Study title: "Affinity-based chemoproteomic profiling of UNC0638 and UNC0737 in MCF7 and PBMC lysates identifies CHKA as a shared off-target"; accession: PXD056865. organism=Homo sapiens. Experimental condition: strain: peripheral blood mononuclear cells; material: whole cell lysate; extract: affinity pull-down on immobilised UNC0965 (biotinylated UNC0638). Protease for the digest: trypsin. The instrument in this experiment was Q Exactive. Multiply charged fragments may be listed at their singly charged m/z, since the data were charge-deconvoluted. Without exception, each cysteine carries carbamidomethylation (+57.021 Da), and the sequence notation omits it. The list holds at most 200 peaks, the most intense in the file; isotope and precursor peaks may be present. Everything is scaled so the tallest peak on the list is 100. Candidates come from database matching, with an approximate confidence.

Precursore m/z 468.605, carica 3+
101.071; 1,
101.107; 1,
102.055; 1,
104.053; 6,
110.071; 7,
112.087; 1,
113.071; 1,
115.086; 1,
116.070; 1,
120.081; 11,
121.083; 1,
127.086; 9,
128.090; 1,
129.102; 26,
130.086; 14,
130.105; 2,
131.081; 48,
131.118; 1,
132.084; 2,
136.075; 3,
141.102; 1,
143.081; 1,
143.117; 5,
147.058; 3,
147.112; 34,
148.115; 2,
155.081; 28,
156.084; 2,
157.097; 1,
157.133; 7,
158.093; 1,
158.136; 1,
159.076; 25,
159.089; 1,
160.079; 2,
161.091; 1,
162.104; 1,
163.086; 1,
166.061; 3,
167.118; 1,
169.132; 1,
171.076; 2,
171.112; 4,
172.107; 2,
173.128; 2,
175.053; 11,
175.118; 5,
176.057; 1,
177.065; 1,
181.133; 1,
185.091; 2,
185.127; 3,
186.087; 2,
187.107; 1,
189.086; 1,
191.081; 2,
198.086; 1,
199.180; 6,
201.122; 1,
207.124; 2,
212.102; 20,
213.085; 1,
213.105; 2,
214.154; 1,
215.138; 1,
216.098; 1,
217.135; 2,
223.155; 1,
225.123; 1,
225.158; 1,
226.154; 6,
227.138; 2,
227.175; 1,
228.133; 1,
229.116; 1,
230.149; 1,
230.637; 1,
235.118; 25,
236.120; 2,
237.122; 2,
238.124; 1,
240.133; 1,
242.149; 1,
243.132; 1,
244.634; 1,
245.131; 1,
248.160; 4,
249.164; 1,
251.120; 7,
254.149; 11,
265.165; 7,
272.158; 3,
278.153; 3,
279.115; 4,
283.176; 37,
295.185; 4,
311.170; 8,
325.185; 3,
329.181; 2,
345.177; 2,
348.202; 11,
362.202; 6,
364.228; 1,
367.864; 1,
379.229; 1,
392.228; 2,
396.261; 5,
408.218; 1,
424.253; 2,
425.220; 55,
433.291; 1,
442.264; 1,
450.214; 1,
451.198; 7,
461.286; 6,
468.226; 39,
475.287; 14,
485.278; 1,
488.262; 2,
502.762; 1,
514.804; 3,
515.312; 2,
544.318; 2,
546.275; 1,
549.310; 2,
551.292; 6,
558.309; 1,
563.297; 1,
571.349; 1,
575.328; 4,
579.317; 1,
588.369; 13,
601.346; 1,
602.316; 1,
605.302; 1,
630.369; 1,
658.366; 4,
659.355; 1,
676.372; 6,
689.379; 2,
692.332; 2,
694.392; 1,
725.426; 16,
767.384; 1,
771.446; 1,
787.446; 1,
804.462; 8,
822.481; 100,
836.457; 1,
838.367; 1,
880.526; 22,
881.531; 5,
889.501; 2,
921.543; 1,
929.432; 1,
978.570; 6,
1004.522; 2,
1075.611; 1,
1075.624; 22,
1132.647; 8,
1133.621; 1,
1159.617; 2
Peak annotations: 101.107 Imm-K | 110.071 Imm-H | 116.070 y2-NH3 2+ | 127.086 internal GP-CO | 128.090 internal GP-CO M+1 | 129.102 y1-H2O | 130.086 y1-NH3 | 130.105 y1-H2O M+1 | 131.081 a2 | 132.084 a2 M+1 | 143.117 internal LG-CO | 147.112 y1 | 148.115 y1 M+1 | 155.081 internal GP | 156.084 internal GP M+1 | 157.097 internal GV | 157.133 internal AL-CO | 158.136 internal AL-CO M+1 | 159.076 b2 | 160.079 b2 M+1 | 171.112 internal LG | 185.127 internal AL | 198.086 internal NT-H2O | 199.180 internal II-CO | 207.124 internal PH-CO | 212.102 internal GPG | 213.105 internal GPG M+1 | 216.098 internal NT | 227.175 internal II | 228.133 internal IN | 230.149 y2-H2O | 235.118 internal PH | 236.120 internal PH M+1 | 242.149 internal ALG | 248.160 y2 | 249.164 y2 M+1 | 254.149 b3-H2O | 272.158 b3 | 311.170 b4-H2O | 325.185 internal LGPG | 329.181 b4 | 345.177 y3-NH3 | 348.202 internal PHI | 362.202 y3 | 408.218 b5-H2O | 442.264 internal IINT | 461.286 internal PHII | 475.287 y4 | 488.262 internal PGVPH | 558.309 y11-NH3 2+ | 571.349 y5-NH3 | 575.328 internal PHIIN | 588.369 y5 | 601.346 internal PGVPHI | 676.372 internal PHIINT | 725.426 y6 | 822.481 y7 | 921.543 y8 | 978.570 y9 | 1075.624 y10 | 1132.647 y11
Suggested sequence: SALGPGVPHIINTK (confident)
Mods: none | Elemental formula: C63H106N18O18 | Intensity explained: 61% | Bonds covered: 12 of 13 | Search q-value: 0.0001 | Species: Homo sapiens | Order not fixed by the main ion series: S1-A2